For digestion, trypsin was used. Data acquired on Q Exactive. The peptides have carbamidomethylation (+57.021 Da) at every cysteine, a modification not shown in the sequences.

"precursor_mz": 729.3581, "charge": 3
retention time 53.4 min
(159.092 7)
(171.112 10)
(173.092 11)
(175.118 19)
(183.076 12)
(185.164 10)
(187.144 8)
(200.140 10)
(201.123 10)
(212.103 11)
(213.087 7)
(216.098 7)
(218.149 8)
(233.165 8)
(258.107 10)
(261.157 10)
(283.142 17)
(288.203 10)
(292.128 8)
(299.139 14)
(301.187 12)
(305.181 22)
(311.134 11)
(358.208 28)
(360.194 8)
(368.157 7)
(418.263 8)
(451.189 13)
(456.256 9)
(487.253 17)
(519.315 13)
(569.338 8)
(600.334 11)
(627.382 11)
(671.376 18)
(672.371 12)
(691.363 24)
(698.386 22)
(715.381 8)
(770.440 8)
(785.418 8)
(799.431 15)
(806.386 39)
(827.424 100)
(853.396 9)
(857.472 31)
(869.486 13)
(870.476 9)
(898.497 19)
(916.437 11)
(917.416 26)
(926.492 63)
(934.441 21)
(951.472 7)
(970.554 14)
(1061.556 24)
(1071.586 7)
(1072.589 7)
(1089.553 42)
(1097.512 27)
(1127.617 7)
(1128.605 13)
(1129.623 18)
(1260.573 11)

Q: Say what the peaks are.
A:
* 200.140 = y2-18
* 201.123 = y2-17
* 218.149 = y2
* 292.128 = int(YQ)
* 305.181 = y3
* 418.263 = y4
* 456.256 = b4
* 519.315 = y5
* 569.338 = b5
* 691.363 = y7
* 698.386 = b6
* 799.431 = a7
* 806.386 = y8
* 827.424 = b7
* 898.497 = a8
* 916.437 = y9-18
* 917.416 = y9-17
* 926.492 = b8
* 934.441 = y9
* 1061.556 = a9
* 1089.553 = b9
* 1097.512 = y10
* 1260.573 = y11

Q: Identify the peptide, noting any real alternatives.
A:
1. VRAEIEEVYYQDGDTLSAK (confidence 99%)

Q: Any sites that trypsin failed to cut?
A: Total missed: 1 (after R2).

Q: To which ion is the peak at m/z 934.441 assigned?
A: m/z 934.441 is y9: the last 9 residues (QDGDTLSAK), charge 1+.

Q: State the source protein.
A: Uncharacterized protein (DPMN_029311, A0A9D4RH05), residues 1 to 19; it is shared, with other genes numbering 1.

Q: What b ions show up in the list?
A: b4, b5, b6, b7, b8 and b9.